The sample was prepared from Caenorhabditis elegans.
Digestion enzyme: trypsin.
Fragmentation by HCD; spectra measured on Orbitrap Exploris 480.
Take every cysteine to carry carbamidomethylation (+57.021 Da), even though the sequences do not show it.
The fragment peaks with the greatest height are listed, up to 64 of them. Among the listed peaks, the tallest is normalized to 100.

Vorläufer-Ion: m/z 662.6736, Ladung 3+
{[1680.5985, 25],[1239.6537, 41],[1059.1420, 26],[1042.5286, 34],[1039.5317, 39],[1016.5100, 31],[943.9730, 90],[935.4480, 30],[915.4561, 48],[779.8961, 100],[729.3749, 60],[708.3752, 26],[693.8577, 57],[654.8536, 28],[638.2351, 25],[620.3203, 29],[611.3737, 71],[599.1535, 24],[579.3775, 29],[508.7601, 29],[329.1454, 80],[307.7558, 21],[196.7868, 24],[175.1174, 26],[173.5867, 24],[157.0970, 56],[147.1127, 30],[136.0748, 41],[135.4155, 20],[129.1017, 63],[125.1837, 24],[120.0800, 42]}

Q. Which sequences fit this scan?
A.
* VGGDVTAFSLDVANAEHRK	almost certain, 99%

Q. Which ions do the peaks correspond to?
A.
immonium F	120.0800
a2	129.1017
y1	147.1127
b2	157.0970
b4	329.1454
y11^2	620.3203
y12^2	693.8577
y13^2	729.3749
y14^2	779.8961
y17^2	915.4561
y18-NH3^2	935.4480
y18^2	943.9730
y9	1039.5317
y11	1239.6537

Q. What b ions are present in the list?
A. b2 and b4.

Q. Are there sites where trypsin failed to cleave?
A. 1 in total, after R18.